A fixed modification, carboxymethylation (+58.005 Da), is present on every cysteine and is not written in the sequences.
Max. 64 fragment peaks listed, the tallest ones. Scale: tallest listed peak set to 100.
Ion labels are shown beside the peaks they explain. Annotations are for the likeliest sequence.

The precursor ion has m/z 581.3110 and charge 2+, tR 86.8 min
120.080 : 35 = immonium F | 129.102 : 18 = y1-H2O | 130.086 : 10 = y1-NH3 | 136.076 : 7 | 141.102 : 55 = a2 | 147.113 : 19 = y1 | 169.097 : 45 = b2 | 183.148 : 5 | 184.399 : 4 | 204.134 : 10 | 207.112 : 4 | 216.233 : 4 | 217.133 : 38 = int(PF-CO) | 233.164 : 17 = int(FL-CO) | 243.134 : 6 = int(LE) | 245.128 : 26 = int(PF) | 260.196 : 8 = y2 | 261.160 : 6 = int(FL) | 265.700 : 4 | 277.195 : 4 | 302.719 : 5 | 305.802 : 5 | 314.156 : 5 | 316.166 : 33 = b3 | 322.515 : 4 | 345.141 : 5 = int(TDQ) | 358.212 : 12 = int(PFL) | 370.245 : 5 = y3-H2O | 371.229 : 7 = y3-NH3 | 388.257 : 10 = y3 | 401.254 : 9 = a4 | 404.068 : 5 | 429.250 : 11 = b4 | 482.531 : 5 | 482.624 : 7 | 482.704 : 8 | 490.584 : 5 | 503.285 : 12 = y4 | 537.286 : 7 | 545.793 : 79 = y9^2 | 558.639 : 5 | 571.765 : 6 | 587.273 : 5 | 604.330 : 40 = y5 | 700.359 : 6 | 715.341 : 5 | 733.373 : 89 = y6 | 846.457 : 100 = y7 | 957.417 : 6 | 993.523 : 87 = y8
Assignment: APFLETDQLK [99%]
Calculated mass: 1160.6077 Da
Precursor mass error: -0.3 ppm
Cleavages seen: 9 of 9
Protein: CD166 antigen (Alcam, Q61490)
Order taken from the database: none

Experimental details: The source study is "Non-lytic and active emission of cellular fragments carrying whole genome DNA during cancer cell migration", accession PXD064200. organism=Mus musculus. The protein sample was treated with trypsin for digestion. Source instrument: Orbitrap Fusion.